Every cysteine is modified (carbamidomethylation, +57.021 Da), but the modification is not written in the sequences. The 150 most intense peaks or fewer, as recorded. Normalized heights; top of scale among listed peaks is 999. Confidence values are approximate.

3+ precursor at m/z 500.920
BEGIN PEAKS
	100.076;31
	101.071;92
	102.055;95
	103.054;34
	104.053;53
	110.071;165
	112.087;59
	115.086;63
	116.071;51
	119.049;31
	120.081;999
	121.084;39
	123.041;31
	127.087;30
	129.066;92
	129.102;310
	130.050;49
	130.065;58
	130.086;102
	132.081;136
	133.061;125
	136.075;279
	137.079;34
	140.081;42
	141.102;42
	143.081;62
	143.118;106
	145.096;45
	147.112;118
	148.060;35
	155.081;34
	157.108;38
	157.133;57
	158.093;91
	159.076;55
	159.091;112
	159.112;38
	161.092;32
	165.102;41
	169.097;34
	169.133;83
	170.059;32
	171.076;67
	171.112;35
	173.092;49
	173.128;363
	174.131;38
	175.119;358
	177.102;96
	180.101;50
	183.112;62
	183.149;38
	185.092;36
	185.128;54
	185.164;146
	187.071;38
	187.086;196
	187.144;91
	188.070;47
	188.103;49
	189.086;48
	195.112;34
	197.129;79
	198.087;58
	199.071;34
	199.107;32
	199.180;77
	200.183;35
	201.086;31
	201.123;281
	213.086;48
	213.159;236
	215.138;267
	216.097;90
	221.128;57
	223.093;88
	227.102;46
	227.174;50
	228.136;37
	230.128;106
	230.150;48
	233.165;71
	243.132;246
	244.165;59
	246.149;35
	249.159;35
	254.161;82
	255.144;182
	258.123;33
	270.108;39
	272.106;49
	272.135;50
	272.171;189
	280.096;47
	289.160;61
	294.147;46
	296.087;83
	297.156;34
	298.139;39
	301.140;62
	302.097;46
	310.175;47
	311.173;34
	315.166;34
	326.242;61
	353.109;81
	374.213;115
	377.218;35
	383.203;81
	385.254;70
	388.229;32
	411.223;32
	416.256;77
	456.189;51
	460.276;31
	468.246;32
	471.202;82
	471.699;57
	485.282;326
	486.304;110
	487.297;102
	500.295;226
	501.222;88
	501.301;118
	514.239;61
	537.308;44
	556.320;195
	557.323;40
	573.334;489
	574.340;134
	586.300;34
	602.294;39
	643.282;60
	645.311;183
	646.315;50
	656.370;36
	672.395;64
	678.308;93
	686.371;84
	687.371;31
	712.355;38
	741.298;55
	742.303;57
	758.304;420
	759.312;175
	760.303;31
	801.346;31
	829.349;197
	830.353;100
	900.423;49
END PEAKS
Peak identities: 175.12 y1 | 272.17 y2 | 385.25 y3 | 486.30 y4 | 573.33 y5 | 672.40 y6 | 254.16 b2 | 383.20 b3 | 514.24 b4 | 643.28 b5 | 758.30 b6 | 829.35 b7 | 157.11 y1-H2O | 158.09 y1-NH3 | 255.14 y2-NH3 | 741.30 b6-NH3 | 102.06 Imm-E | 104.05 Imm-M | 112.09 Imm-R-NH3 | 574.34 y5 iso1 | 759.31 b6 iso1 | 830.35 b7 iso1
Likeliest peptide: RPEMEDAVSTIPR
ID confidence: very high, 99%
Bonds covered: 11 of 12; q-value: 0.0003; Residues whose order the peaks leave open: R1-P2

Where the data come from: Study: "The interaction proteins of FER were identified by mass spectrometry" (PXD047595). This one is from Arabidopsis thaliana. Conditions of this sample: genotype: FER-GFP transgenic; treatment: FER-GFP pull-down. Digestion: trypsin. Tandem mass spectra were obtained on Q Exactive Plus by means of HCD fragmentation.